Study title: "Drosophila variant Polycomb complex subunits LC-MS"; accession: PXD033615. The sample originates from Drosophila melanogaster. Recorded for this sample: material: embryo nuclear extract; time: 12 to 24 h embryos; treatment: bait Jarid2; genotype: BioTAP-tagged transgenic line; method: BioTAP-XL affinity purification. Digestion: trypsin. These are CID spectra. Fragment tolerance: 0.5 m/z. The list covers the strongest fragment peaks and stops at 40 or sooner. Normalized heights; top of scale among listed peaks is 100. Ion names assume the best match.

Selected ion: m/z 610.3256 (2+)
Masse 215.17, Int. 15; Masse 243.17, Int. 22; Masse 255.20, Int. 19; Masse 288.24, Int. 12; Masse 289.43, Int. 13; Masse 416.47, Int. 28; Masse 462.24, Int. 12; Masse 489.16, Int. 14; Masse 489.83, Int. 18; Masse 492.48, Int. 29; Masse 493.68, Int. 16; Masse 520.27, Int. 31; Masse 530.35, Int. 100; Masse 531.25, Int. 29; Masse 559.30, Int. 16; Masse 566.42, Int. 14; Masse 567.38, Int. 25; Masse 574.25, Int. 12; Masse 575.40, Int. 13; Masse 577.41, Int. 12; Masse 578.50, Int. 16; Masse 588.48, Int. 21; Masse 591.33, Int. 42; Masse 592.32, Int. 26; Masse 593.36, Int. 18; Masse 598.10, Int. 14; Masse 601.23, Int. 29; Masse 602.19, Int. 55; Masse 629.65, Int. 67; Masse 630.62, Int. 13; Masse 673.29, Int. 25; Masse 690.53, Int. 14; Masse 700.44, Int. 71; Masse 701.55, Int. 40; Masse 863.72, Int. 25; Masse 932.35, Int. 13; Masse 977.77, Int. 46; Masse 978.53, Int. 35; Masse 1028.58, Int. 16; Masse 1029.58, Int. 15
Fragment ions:
mz,ion
288.24,y_2 +LR
530.35,y_4 +NQ
629.65,y_5 +V
700.44,y_6 +A
977.77,y_8 +NY
243.17,b_2 +IE
520.27,b_4 +NY
591.33,b_5 +A
690.53,b_6 +V
932.35,b_8 +NQ
574.25,b_5-NH3
673.29,b_6-NH3
1028.58,b_9-NH3
215.17,a_2
601.23,prec-H2O 2+
602.19,prec-NH3 2+
531.25,y_4 isotope
630.62,y_5 isotope
701.55,y_6 isotope
Likeliest peptide: IENYAVNQLR
Estimated probability: 0.99
Modified residues: none
Calculated mass: 1218.6357 Da
Share of listed intensity explained: 62%
Bonds covered: 5 of 9
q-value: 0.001
Protein match: Female-specific independent of transformer (fit, Q9VD66)
Taxon: Drosophila melanogaster
Neutral mass: 1218.637 Da
Order taken from the database: I1-E2, N3-Y4, N7-Q8, L9-R10